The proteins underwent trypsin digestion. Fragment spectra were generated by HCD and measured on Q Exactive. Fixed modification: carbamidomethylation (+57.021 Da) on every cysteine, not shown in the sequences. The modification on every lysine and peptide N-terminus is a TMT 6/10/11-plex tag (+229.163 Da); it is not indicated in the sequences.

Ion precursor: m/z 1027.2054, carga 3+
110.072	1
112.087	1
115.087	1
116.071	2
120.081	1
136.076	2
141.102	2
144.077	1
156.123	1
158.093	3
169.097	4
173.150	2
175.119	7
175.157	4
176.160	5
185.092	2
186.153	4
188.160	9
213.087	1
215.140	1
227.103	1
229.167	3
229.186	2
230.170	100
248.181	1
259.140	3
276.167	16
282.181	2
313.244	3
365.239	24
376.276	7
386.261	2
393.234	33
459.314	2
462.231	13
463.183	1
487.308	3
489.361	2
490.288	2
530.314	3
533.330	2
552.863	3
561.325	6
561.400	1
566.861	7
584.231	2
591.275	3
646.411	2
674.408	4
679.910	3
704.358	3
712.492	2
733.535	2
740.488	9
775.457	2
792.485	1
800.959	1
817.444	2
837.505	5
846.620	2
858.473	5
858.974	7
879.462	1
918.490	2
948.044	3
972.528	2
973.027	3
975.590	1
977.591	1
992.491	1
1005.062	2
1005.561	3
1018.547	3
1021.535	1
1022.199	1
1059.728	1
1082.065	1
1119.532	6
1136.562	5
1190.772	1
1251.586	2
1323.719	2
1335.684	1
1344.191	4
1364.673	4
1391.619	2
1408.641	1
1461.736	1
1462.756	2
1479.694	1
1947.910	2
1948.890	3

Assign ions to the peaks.
imm R-NH3 (112.087), imm Y (136.076), PA-CO internal (141.102), y1-NH3 (158.093), PA internal (169.097), y1 (175.119), LT internal (215.140), PE internal (227.103), intact tag (230.170), y2-NH3 (259.140), y2 (276.167), PAL internal (282.181), a1 (365.239), b1 (393.234), TK internal (459.314), y4 (462.231), b2 (490.288), a3 (533.330), b3 (561.325), b6++ (566.861), PENQD internal (584.231), y5 (591.275), a4 (646.411), b4 (674.408), b8++ (679.910), y6 (704.358), PALTK internal (740.488), b5 (775.457), b10++ (800.959), y7 (817.444), b11++ (858.473), b11++ isotope (858.974), y8 (918.490), b13++ (972.528), b13++ isotope (973.027), precursor-NH3+++ (1021.535), y9-NH3 (1119.532), y9 (1136.562), y10 (1251.586), y21-NH3++ (1335.684), y21++ (1344.191), y11 (1364.673), y12 (1479.694), y16 (1947.910)

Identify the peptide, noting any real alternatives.
YPALTKPENQDIDW[Dioxidation]TLLEGETR
Assignment confidence: highly likely